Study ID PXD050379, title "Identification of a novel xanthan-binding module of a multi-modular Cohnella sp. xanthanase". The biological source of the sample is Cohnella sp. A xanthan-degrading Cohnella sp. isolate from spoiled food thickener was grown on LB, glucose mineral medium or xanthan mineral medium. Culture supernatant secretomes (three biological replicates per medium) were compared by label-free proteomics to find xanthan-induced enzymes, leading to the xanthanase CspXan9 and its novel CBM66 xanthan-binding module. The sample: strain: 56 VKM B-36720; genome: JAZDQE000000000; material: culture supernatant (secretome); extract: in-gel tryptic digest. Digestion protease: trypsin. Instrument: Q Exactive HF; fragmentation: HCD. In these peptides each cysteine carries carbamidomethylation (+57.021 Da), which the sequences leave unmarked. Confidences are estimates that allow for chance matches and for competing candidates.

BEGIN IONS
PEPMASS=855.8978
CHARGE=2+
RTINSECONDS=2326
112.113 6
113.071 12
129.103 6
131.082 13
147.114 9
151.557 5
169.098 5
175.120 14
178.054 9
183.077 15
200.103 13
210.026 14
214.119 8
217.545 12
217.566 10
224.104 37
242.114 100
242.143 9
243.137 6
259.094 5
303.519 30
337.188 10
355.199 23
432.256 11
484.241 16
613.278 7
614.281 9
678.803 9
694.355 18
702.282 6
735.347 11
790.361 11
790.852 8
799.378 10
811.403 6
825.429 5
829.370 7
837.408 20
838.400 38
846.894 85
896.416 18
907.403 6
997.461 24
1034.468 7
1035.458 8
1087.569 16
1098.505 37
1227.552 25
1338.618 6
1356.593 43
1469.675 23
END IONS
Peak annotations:
mz,ion
147.114,y1 +K
432.256,y3 +RE
694.355,y5 +FD
896.416,y7 +SD
997.461,y8 +T
1098.505,y9 +T
1227.552,y10 +E
614.281,y10²⁺
1356.593,y11 +E
678.803,y11²⁺
1469.675,y12 +I
735.347,y12²⁺
799.378,y13²⁺ +Q
242.114,b2 +[+42.0106]-AQ
355.199,b3 +I
484.241,b4 +E
613.278,b5 +E
129.103,y1-H2O
790.361,y13-H2O²⁺
790.852,y13-NH3²⁺
224.104,b2-H2O
337.188,b3-H2O
214.119,a2
846.894,precursor-H2O²⁺
243.137,int. IE
259.094,int. EE
Matches:
1. [+42.0106]-AQIEETTSDFDREK (leaning, 80%)
2. another sequence or form (doubtful, 20%)
Precursor neutral mass: 1709.781 Da